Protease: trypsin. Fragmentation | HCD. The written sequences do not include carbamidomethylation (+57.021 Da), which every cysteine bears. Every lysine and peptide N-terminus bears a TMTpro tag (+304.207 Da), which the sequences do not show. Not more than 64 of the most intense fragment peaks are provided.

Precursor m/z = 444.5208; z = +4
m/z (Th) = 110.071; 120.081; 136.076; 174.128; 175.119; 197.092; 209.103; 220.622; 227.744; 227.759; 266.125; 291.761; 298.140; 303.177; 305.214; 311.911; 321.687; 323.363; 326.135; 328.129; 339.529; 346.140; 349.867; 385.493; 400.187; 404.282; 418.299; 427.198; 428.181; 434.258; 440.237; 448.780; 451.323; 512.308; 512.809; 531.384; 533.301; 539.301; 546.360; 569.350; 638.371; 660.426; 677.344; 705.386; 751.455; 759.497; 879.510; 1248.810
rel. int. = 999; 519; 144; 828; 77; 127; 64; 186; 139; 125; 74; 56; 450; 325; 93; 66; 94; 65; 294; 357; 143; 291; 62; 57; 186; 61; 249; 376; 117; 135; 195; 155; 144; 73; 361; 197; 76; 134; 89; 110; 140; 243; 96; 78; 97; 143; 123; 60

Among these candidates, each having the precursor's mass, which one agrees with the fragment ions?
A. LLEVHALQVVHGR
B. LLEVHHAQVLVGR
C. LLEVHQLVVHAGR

Best fit: C
The counts of b and y ions that match are 8 for A, 8 for B and 16 for C.

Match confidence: firm
Fragment matches:
175.119  y1 +R
303.177  y3 +AG
440.237  y4 +H
220.622  y4++
539.301  y5 +V
638.371  y6 +V
751.455  y7 +L
879.510  y8 +Q
339.529  y9+++ +H
418.299  b1 +L
531.384  b2 +L
660.426  b3 +E
759.497  b4 +V
448.780  b5++ +H
512.809  b6++ +Q
569.350  b7++ +L
209.103  internal HA
266.125  internal HQ
110.071  Imm-H
305.214  tag ion